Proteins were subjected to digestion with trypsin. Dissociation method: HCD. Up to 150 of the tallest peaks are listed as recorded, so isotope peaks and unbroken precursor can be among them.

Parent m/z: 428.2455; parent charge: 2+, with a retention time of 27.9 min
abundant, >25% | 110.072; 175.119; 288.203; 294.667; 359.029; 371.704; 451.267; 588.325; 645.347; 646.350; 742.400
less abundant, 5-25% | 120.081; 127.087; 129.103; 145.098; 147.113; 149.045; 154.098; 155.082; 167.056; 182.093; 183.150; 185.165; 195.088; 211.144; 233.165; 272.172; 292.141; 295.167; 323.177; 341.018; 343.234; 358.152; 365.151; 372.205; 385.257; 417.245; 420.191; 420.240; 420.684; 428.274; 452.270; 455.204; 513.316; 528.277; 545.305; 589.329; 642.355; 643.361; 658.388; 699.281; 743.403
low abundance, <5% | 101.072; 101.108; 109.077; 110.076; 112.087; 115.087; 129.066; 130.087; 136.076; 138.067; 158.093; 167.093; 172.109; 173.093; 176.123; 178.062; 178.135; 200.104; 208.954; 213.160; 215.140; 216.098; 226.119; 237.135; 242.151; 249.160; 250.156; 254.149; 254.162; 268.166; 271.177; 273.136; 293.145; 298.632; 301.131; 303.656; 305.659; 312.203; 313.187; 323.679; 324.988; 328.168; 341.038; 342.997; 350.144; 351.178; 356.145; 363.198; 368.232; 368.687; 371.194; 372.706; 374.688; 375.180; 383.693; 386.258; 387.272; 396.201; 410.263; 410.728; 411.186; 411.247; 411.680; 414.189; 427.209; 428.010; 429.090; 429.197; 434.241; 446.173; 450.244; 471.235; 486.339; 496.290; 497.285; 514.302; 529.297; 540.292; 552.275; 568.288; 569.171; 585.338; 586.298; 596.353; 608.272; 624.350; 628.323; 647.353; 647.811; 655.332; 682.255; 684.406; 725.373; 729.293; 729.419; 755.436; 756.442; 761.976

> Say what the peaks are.
110.072 immonium H | 112.087 immonium R-NH3 | 127.087 internal PG-CO | 136.076 immonium Y | 155.082 internal PG | 158.093 y(1)-NH3 | 167.093 internal GH-CO | 175.119 y(1) | 176.123 y(1) isotope | 183.150 a(2) | 195.088 internal GH | 211.144 b(2) | 250.156 b(3)-H2O | 268.166 b(3) | 271.177 y(2)-NH3 | 273.136 internal HY-CO | 288.203 y(2) | 292.141 internal PGH | 293.145 internal PGH isotope | 294.667 y(4) 2+ | 295.167 y(4) 2+ isotope | 301.131 internal HY | 323.177 y(5) 2+ | 323.679 y(5) 2+ isotope | 358.152 internal GHY | 371.704 y(6) 2+ | 372.205 y(6) 2+ isotope | 372.706 y(6) 2+ 2nd isotope | 434.241 y(3)-NH3 | 451.267 y(3) | 452.270 y(3) isotope | 455.204 internal PGHY | 471.235 internal GHYL | 540.292 a(5) | 568.288 b(5) | 588.325 y(4) | 589.329 y(4) isotope | 628.323 y(5)-NH3 | 645.347 y(5) | 646.350 y(5) isotope | 647.353 y(5) 2nd isotope | 725.373 y(6)-NH3 | 742.400 y(6) | 743.403 y(6) isotope

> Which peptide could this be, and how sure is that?
LPGHYLR
P(correct): 99%
Probable co-eluting peptide: TAVAPLER (2+), giving 173.093 b(2) | 417.245 y(3) | 514.302 y(4) | 585.338 y(5) | 684.406 y(6) | 755.436 y(7)